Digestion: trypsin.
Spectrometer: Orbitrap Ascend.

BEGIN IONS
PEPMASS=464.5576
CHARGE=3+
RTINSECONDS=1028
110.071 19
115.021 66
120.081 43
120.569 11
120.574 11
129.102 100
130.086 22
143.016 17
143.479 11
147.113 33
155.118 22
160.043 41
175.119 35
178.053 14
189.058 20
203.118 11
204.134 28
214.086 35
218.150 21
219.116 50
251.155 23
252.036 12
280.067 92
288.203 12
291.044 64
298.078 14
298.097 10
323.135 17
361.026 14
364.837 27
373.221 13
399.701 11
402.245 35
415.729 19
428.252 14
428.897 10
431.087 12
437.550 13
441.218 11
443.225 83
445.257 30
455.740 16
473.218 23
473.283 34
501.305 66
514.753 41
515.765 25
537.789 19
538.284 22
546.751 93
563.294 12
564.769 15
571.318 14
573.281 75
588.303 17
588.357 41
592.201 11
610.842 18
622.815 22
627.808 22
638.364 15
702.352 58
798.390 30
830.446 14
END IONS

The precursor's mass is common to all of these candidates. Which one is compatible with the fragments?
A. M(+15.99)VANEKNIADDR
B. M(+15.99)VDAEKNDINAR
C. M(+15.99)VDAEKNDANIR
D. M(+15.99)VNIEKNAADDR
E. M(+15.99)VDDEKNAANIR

The answer is C. How many b and y ions does each candidate match? 3 for A, 9 for B, 11 for C, 3 for D and 7 for E.

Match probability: 0.99
Peak assignments: p-CH4SO³⁺ = 443.225, y10²⁺ = 573.281, y6 = 702.352, a2 = 219.116, y1 = 175.119, y3 = 402.245, y4 = 473.283, y9²⁺ = 515.765, y11²⁺ = 622.815, y7²⁺ = 415.729, y5 = 588.303, y10-NH3²⁺ = 564.769, y7 = 830.446, y2 = 288.203